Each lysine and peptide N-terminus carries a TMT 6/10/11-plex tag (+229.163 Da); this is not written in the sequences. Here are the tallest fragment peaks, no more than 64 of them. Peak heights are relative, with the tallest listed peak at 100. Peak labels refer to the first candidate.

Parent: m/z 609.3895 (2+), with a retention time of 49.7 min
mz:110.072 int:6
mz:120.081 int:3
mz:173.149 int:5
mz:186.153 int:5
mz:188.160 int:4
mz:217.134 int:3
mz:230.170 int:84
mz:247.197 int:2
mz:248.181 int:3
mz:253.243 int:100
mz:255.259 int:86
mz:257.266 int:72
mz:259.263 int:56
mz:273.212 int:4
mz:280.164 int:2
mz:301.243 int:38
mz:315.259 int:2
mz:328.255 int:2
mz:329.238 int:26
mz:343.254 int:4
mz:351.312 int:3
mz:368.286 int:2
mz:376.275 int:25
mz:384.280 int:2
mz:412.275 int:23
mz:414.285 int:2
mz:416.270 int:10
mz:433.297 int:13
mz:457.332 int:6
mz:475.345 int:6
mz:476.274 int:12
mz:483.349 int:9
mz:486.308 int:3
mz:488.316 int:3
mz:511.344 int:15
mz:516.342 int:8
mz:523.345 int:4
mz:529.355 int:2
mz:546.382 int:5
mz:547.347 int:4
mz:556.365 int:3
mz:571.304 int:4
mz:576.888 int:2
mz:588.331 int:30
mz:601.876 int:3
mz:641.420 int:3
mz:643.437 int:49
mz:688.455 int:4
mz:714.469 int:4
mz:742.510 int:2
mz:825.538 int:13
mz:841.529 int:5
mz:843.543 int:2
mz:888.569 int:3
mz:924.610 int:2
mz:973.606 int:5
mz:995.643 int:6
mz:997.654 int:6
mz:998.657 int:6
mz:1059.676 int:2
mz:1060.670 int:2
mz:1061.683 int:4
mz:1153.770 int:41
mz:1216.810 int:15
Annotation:
376.275,y1
433.297,y2
546.382,y3
643.437,y4
329.238,b1
476.274,b2
416.270,y2-NH3
529.355,y3-NH3
825.538,y6-CH4SO
412.275,b2-CH4SO
511.344,b3-CH4SO
301.243,a1
547.347,a3
230.170,tag ion
Interpretation: VM(+15.99)VPLGK (99%)
Mods: oxidation on M2
Formula: C50[13C]8H102N10[15N]2O13S
Calculated mass: 1216.7619 Da
Mass error: +2.1 ppm
Share of listed intensity explained: 36%
From protein: GRAM domain-containing protein (KIW84_033158, A0A9D5B3C0)
Residues: 213-219
Taxon: Pisum sativum

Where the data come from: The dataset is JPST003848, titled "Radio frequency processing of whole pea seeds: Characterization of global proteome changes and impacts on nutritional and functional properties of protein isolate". Material from Lathyrus oleraceus subsp. oleraceus was analysed. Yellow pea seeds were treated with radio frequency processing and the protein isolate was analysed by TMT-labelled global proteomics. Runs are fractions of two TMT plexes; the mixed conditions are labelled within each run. Sample conditions: material: seed protein isolate. The protease used was trypsin. MS instrument: Q Exactive.